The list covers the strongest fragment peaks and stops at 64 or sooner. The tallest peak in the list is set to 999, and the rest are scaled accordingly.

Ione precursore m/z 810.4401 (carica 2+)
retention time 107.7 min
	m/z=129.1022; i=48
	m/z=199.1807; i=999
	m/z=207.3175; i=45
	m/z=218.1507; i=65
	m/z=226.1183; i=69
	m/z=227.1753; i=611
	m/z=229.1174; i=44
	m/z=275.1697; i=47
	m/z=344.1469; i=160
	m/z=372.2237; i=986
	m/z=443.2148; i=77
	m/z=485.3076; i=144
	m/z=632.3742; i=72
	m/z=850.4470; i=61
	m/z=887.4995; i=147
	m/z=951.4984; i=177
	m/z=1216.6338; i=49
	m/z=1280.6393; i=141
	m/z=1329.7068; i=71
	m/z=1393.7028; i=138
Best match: LILDDVTM(ox)AFLPGAK (low); LILDDVTMSFLPGAK (very low)
More than one sequence is compatible with the scan.
Peak assignments, assuming the first:
	m/z=129.1022; i=48; annotation=y1-18
	m/z=199.1807; i=999; annotation=a2
	m/z=207.3175; i=45; annotation=?
	m/z=218.1507; i=65; annotation=y2
	m/z=226.1183; i=69; annotation=int. PGA
	m/z=227.1753; i=611; annotation=b2
	m/z=229.1174; i=44; annotation=int. LD
	m/z=275.1697; i=47; annotation=y3
	m/z=344.1469; i=160; annotation=int. LDD
	m/z=372.2237; i=986; annotation=y4
	m/z=443.2148; i=77; annotation=int. LDDV
	m/z=485.3076; i=144; annotation=y5
	m/z=632.3742; i=72; annotation=y6
	m/z=850.4470; i=61; annotation=y8
	m/z=887.4995; i=147; annotation=y9-64
	m/z=951.4984; i=177; annotation=y9
	m/z=1216.6338; i=49; annotation=?
	m/z=1280.6393; i=141; annotation=?
	m/z=1329.7068; i=71; annotation=y13-64
	m/z=1393.7028; i=138; annotation=y13

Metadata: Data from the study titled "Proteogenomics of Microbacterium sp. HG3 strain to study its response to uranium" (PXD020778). Species sampled: Microbacterium sp. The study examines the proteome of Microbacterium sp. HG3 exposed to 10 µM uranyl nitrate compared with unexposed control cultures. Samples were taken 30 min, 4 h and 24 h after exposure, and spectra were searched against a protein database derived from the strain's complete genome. Conditions of this sample: strain: HG3. The enzyme used for digestion was trypsin. The mass spectrometer was Q Exactive HF.